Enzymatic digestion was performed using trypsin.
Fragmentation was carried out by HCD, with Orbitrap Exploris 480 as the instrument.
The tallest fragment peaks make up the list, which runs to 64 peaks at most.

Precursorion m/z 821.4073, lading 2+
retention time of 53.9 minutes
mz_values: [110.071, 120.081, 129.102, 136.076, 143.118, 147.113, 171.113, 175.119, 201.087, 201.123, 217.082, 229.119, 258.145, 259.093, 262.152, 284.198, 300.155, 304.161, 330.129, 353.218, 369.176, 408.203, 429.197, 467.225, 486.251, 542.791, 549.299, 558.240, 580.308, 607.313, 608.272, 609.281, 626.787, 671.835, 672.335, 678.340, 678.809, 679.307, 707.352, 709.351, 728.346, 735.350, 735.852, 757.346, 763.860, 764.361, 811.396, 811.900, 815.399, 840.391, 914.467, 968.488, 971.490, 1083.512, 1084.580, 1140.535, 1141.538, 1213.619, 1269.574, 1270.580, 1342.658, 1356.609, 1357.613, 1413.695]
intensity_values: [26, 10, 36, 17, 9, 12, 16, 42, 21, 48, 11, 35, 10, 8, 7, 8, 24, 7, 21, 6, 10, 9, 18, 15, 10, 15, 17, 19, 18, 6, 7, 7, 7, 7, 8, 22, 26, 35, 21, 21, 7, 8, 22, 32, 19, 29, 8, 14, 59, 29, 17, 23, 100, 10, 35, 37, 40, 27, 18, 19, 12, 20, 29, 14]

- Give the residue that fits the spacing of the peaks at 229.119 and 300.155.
  The residue matching the gap of 71.036 is alanine (A), residue mass 71.037.

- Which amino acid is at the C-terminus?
  Arginine, i.e. R.

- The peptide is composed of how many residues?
  Peptide length = 15 residues.

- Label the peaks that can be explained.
  110.071: immonium H | 143.118: internal-IG-28 | 171.113: internal-IG | 175.119: y1 | 201.087: internal-AE | 201.123: a2 | 217.082: internal-ES | 229.119: b2 | 259.093: internal-EE | 262.152: y2 | 300.155: b3 | 330.129: internal-AEE | 408.203: y7^2 | 429.197: b4 | 486.251: y9^2 | 542.791: y10^2 | 549.299: y5 | 558.240: b5 | 607.313: y11^2 | 671.835: y12^2 | 672.335: y12^2 isotope | 678.340: y6 | 707.352: y13^2 | 728.346: b7 | 815.399: y7 | 914.467: y8 | 971.490: y9 | 1084.580: y10 | 1213.619: y11 | 1342.658: y12 | 1413.695: y13

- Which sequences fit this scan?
  1) DIAEEIGVHESTVSR, high

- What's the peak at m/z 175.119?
  m/z 175.119 is due to y1, that is, the last residue (R), charge 1+.